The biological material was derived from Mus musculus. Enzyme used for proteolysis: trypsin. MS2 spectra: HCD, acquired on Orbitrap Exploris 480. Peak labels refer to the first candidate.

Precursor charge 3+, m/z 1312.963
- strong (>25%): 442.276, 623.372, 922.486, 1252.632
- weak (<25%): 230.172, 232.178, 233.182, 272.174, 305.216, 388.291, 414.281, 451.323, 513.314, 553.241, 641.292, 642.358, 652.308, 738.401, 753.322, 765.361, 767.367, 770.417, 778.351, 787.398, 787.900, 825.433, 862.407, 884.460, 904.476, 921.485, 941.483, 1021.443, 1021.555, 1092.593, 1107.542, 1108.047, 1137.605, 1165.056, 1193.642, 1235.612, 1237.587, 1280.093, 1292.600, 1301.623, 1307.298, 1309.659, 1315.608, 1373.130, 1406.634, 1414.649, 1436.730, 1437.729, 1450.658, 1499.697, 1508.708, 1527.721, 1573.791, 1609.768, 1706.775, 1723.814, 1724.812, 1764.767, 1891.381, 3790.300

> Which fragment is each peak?
451.323 is y(1) +K[+304.2071]; 623.372 is y(3) +GD; 738.401 is y(4) +D; 825.433 is y(5) +S; 922.486 is y(6) +P; 1021.555 is y(7) +V; 1092.593 is y(8) +A; 1193.642 is y(9) +T; 1436.730 is y(12) +GAD; 1573.791 is y(13) +H; 787.398 is y(13)^2; 1107.542 is y(20)^2; 442.276 is b(1) +[+304.2071]-H; 513.314 is b(2) +A; 642.358 is b(3) +E; 770.417 is b(4) +Q; 884.460 is b(5) +N; 941.483 is b(6) +G; 1137.605 is b(8) +PV; 1252.632 is b(9) +D; 1309.659 is b(10) +G; 1609.768 is b(13) +QGD; 1723.814 is b(14) +N; 862.407 is b(14)^2; 904.476 is y(6)-H2O; 1235.612 is b(9)-NH3; 1706.775 is b(14)-NH3; 1499.697 is b(28)-NH3^2; 414.281 is a(1); 1307.298 is p-NH3^3; 305.216 is intact tag; 787.900 is y(13)^2 13C; 1437.729 is y(12) 13C

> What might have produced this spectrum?
[+304.2071]-HAEQNGPVDGQGDNPGSQAAEHGADTAVPSDGDK[+304.2071] 99%